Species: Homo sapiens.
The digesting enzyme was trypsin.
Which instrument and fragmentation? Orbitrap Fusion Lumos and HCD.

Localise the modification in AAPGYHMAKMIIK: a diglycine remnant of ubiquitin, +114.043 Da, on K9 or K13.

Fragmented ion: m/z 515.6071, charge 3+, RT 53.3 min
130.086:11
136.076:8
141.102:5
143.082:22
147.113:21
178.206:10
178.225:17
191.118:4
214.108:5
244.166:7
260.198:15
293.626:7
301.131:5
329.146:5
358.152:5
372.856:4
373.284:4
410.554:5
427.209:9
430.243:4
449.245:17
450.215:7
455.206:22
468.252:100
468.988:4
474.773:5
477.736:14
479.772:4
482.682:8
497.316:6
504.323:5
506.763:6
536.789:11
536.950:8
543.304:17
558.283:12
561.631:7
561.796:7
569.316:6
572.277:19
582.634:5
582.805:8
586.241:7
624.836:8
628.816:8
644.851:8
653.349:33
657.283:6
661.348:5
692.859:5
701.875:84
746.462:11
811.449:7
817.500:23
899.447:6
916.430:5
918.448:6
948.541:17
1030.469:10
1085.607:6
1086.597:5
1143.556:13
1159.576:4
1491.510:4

With the modification at K9, the peptide reads AAPGYHMAK(+114.04)MIIK. Placement on K9 fits y1 at 147.113, y2 at 260.198 and y4 at 504.323; placement on K13 does not.

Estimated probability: 0.99
Peaks accounted for: y1-NH3 130.086; imm(Y) 136.076; b2 143.082; y1 147.113; y2 260.198; GYH internal 358.152; y3 373.284; PGYH internal 455.206; y11^3 468.252; y7^2 474.773; y4 504.323; y8^2 543.304; y9^2 624.836; y10^2 653.349; PGYHMA internal 657.283; y11^2 701.875; y5 746.462; y6 817.500; y7 948.541; y8 1085.607